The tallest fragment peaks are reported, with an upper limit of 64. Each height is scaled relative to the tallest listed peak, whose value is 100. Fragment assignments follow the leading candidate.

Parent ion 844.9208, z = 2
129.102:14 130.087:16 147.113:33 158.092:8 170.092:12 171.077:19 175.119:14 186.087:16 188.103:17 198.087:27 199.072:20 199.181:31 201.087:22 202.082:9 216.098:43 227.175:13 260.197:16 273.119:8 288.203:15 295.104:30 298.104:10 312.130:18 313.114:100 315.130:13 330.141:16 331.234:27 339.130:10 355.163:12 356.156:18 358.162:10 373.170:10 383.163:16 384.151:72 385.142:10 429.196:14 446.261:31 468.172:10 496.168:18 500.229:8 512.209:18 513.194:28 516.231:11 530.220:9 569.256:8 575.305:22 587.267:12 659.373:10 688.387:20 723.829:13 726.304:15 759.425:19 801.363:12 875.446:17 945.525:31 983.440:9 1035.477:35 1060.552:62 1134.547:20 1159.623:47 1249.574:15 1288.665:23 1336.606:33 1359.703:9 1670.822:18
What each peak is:
y1-H2O 129.102
y1-NH3 130.087
y1 147.113
NA-CO internal 158.092
NA internal 186.087
a2 188.103
b2-H2O 198.087
b2-NH3 199.072
AE internal 201.087
SN internal 202.082
b2 216.098
y2 260.197
SNA internal 273.119
b3-H2O 312.130
b3-NH3 313.114
NAE internal 315.130
b3 330.141
y3 331.234
LED internal 358.162
DVSA internal 373.170
b4-H2O 383.163
b4-NH3 384.151
ALED internal 429.196
y4 446.261
b5-H2O 512.209
b5-NH3 513.194
b5 530.220
y5 575.305
y6 688.387
b7-H2O 726.304
y7 759.425
y9 945.525
b10-H2O 983.440
y10 1060.552
y11 1159.623
y12 1288.665
y13 1359.703
Candidate: QSNAEVDVSALEDAIK (almost certain)
Mods: none | Matched intensity: 67% | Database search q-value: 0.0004 | Observed mass: 1687.827 Da | Order not fixed by the main ion series: Q1-S2, V8-S9

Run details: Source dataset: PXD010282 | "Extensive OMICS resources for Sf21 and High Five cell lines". Organisms in this study: Spodoptera frugiperda and Trichoplusia ni. The protein sample was treated with trypsin for digestion. Where isotope peaks gave a fragment's charge, it was converted to its singly charged m/z.